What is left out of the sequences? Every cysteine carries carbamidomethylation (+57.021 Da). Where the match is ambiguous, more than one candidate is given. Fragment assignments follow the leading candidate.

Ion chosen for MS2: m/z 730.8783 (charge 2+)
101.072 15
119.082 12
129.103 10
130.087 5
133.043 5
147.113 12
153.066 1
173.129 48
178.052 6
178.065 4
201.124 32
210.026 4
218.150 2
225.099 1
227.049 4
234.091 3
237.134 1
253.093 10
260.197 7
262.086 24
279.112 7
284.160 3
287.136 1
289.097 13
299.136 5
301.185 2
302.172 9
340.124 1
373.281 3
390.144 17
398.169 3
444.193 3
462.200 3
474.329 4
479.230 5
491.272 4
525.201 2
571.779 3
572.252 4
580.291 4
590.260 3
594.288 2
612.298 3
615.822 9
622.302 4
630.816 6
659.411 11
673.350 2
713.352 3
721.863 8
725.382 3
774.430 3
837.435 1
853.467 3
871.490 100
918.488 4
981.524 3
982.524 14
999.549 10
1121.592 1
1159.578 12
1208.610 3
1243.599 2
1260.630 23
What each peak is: 147.11 is y1, 260.20 is y2, 373.28 is y3, 474.33 is y4, 659.41 is y6, 774.43 is y7, 871.49 is y8, 999.55 is y9, 1159.58 is y10, 580.29 is y10 2+, 1260.63 is y11, 630.82 is y11 2+, 201.12 is b2, 302.17 is b3, 462.20 is b4, 590.26 is b5, 129.10 is y1-H2O, 130.09 is y1-NH3, 982.52 is y9-NH3, 491.27 is y9-H2O 2+, 571.78 is y10-NH3 2+, 1243.60 is y11-NH3, 622.30 is y11-NH3 2+, 284.16 is b3-H2O, 444.19 is b4-H2O, 572.25 is b5-H2O, 173.13 is a2, 721.86 is p-H2O 2+, 234.09 is int. TC-CO, 262.09 is int. TC, 287.14 is int. GQT, 289.10 is int. CQ, 390.14 is int. TCQ, 398.17 is int. QPDG, 612.30 is int. PDGQTL, 101.07 is immonium Q, 133.04 is immonium C(cam)
Shortlist: {"TVTCQPDGQTLLK": "99%"}
Intensity explained: 81%; Organism: Homo sapiens; Precursor neutral mass: 1459.742 Da; Residues whose order the peaks leave open: T1-V2, G8-Q9

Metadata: This one is from Homo sapiens. Experimental condition: strain: HUVEC; material: endothelial cell lysate immunoprecipitate; treatment: VEGF; time: 60 min; extract: control IP (mouse IgG); method: nanoLC-MS/MS Q Exactive, label-free DDA. The data were collected using HCD fragmentation.